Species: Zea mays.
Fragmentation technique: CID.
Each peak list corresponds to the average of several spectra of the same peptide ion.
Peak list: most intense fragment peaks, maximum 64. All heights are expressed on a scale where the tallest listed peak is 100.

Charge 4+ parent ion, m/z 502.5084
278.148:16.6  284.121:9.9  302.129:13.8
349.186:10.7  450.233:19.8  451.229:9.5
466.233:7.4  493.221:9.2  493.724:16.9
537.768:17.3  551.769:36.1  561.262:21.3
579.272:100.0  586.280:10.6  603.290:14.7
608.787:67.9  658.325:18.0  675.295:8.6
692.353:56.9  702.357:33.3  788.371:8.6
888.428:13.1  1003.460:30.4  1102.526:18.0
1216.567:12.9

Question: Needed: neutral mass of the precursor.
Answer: First m/z − 1.00728, then × 4: 2006.004 Da.

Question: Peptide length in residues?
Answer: 17 residues in total.

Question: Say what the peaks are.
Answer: 278.148 y2 +MK, 349.186 y3 +A, 450.233 y4 +T, 579.272 y5 +E, 692.353 y6 +I, 466.233 b4, 603.290 b5 +H, 702.357 b6 +V, 888.428 b7 +W, 1003.460 b8 +D, 1102.526 b9 +V, 551.769 b9++, 1216.567 b10 +N, 608.787 b10++, 658.325 b11++ +V, 561.262 y5-H2O, 493.724 b8-NH3++, 284.121 ETA-H2O internal, 302.129 ETA internal, 451.229 y4 isotope

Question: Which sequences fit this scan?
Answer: {"TNLHHVWDVNVIETAMK": "99%"}

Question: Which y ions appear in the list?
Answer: y2, y3, y4, y5 and y6.

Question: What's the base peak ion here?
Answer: m/z 579.272 is y5: the last 5 residues (ETAMK), charge 1+.

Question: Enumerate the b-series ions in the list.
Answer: b4, b5, b6, b7, b8, b9, b10 and b11.

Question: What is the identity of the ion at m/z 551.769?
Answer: m/z 551.769: b9++, the first 9 residues (TNLHHVWDV), charge 2+.